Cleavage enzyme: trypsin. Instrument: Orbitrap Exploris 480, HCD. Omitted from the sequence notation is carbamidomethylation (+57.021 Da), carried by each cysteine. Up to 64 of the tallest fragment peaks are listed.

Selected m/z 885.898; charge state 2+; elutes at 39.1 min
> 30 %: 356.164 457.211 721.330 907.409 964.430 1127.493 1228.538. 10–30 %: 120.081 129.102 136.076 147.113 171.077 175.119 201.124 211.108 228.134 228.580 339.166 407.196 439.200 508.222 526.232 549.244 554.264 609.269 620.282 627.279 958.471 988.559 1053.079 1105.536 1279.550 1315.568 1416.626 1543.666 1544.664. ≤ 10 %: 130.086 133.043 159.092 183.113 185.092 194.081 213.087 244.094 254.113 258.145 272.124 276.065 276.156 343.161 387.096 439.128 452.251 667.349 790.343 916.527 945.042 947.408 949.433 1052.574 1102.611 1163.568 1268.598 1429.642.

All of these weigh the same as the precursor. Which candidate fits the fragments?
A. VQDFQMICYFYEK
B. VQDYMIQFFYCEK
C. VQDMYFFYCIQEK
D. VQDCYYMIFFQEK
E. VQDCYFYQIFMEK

E, which is VQDCYFYQIFMEK.

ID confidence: confident, 99%
Fragment annotation:
  120.081 immonium F
  129.102 y1-H2O
  130.086 y1-NH3
  133.043 immonium C(cam)
  136.076 immonium Y
  147.113 y1
  211.108 b2-NH3
  228.134 b2
  258.145 y2-H2O
  276.156 y2
  343.161 b3
  407.196 y3
  439.128 int DCY
  439.200 int FYQ
  554.264 y4
  667.349 y5
  958.471 y7
  1105.536 y8
  1268.598 y9
  1543.666 y11
  1544.664 y11 M+1